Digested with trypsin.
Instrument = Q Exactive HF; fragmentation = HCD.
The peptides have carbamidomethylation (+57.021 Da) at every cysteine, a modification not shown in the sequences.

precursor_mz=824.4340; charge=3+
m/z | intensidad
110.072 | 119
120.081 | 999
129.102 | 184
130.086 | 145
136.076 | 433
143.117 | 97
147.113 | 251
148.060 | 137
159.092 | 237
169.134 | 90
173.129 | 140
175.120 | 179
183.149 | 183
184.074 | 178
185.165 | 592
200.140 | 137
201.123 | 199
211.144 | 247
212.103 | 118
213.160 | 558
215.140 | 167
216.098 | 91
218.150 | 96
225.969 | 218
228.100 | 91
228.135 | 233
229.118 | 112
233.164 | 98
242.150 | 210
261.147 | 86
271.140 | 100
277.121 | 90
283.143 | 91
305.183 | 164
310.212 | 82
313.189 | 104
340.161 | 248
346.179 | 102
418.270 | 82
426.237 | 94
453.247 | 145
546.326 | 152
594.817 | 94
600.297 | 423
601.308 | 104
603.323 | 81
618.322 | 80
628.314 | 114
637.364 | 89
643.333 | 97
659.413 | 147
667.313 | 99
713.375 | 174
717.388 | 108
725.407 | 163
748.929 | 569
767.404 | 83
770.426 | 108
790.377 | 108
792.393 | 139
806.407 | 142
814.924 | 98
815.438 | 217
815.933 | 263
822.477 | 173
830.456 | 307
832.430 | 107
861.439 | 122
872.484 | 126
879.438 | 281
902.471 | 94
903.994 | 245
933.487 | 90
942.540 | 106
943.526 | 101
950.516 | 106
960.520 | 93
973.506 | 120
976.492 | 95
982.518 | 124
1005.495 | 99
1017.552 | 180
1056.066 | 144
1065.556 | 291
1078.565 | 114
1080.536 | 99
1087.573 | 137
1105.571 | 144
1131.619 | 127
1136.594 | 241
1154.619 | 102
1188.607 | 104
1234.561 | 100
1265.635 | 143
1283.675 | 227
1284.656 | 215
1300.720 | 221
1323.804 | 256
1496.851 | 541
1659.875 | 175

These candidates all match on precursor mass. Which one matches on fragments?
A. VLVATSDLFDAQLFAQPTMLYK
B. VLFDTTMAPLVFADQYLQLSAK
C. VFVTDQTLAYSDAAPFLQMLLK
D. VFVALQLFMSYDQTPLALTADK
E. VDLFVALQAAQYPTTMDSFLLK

B

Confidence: 0.99
Assignments:
147.113,y1
218.150,y2
305.183,y3
418.270,y4
546.326,y5
659.413,y6
822.477,y7
950.516,y8
1065.556,y9
1136.594,y10
1283.675,y11
213.160,b2
879.438,b8
976.492,b9
129.102,y1-H2O
130.086,y1-NH3
200.140,y2-H2O
201.123,y2-NH3
933.487,y8-NH3
1265.635,y11-H2O
790.377,b7-H2O
185.165,a2
310.212,int(PLV)
120.081,F immonium
136.076,Y immonium